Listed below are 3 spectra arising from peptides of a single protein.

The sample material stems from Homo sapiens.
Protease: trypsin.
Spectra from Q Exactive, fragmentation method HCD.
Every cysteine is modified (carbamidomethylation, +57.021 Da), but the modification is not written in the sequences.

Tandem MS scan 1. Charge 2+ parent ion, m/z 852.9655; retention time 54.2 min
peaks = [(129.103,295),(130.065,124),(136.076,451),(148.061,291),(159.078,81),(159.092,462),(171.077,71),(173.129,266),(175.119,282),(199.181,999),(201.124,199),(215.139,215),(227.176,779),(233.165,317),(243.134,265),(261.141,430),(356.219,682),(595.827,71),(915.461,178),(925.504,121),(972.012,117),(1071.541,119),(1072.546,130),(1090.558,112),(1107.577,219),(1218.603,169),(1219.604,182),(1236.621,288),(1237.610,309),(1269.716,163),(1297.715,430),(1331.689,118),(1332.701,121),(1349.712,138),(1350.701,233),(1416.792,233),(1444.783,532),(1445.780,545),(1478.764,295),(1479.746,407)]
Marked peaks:
- y1, 148.061
- internal SA, 159.078
- a2, 199.181
- internal LT, 215.139
- b2, 227.176
- y2-H2O, 243.134
- y2, 261.141
- b3, 356.219
- b8, 925.504
- y10-NH3, 1090.558
- y10, 1107.577
- y11-H2O, 1218.603
- y11-NH3, 1219.604
- y11, 1236.621
- a12, 1269.716
- b12, 1297.715
- y12-H2O, 1331.689
- y12-NH3, 1332.701
- y12, 1349.712
- a13, 1416.792
- b13, 1444.783
- b13 isotope, 1445.780
- y13, 1478.764
Plausible peptides:
1. IIEIEGNRLTSAFIE [99%]

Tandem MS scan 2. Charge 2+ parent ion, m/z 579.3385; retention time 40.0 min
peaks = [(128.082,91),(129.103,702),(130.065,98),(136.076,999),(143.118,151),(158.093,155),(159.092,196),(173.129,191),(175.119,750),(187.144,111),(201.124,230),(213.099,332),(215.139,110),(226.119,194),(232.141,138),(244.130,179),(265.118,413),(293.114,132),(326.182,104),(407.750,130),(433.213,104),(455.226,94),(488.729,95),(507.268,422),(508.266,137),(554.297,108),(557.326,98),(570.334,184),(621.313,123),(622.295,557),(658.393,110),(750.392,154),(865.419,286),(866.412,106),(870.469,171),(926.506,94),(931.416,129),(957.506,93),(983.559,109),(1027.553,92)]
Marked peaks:
- y1-NH3, 158.093
- y1, 175.119
- a2, 187.144
- b2, 215.139
- y7(2+), 407.750
- precursor-H2O(2+), 570.334
- y6, 658.393
- b8, 870.469
- y8-NH3, 926.506
- b9, 983.559
- y9-NH3, 1027.553
Plausible peptides:
1. LTEREVAALR [99%]

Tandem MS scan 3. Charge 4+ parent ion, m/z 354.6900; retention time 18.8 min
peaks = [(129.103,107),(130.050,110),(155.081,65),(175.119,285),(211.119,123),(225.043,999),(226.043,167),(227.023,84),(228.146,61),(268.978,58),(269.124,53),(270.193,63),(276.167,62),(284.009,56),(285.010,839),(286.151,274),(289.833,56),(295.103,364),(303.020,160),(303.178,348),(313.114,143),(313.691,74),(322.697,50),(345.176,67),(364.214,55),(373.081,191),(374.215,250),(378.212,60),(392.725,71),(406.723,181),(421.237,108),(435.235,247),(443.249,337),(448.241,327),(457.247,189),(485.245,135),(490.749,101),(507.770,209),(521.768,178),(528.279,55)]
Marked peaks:
- y1, 175.119
- b2-NH3, 211.119
- b2, 228.146
- y2-NH3, 286.151
- y2, 303.178
- b5(2+), 313.691
- y3, 374.215
- b6(2+), 378.212
- b7(2+), 406.723
- b8-H2O(2+), 448.241
- b8(2+), 457.247
- y4-H2O, 485.245
- b9(2+), 521.768
- internal LERQ[+0.9840], 528.279
Plausible peptides:
1. ARLERQ[+0.9840]GTEAQR [98%]

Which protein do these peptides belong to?
Filensin (BFSP1, Q12934).

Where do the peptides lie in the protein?
ARLERQGTEAQR (107-118), LTEREVAALR (213-222), IIEIEGNRLTSAFIE (312-326).

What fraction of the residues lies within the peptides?
37 out of 665 residues (6%).